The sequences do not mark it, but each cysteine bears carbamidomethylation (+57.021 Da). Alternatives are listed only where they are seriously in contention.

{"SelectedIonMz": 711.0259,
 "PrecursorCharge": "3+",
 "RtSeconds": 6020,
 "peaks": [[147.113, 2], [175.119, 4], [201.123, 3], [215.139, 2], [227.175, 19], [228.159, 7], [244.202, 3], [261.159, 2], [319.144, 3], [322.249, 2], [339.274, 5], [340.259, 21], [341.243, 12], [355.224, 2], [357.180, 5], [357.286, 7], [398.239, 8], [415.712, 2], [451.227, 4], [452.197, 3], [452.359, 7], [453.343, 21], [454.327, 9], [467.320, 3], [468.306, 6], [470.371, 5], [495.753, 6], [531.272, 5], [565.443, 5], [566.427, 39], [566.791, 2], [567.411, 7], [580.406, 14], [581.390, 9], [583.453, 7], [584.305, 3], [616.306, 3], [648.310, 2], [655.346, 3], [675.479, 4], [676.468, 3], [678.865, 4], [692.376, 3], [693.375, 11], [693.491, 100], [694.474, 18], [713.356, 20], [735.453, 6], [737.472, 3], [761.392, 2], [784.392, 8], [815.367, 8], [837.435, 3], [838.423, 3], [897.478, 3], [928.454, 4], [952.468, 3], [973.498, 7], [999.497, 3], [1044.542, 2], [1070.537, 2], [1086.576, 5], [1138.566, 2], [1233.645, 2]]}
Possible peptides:
1) [Acetyl]-SHGNPLLSAAAAALCAGEPGPK	long shot, 35%
Measured neutral mass: 2130.056 Da
Fragment annotation: 147.113 is y(1), 398.239 is y(4), 415.712 is b(8)-18(2+), 451.227 is b(9)-18(2+), 495.753 is b(10)(2+), 531.272 is b(11)(2+), 566.791 is b(12)(2+), 584.305 is y(6), 648.310 is b(6), 655.346 is y(7), 761.392 is b(7), 815.367 is y(8), 928.454 is y(9), 999.497 is y(10), 1070.537 is y(11)

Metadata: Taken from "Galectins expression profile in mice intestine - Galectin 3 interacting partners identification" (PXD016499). The sample originates from Mus musculus. The proteins were cleaved with trypsin. Ions fragmented via HCD.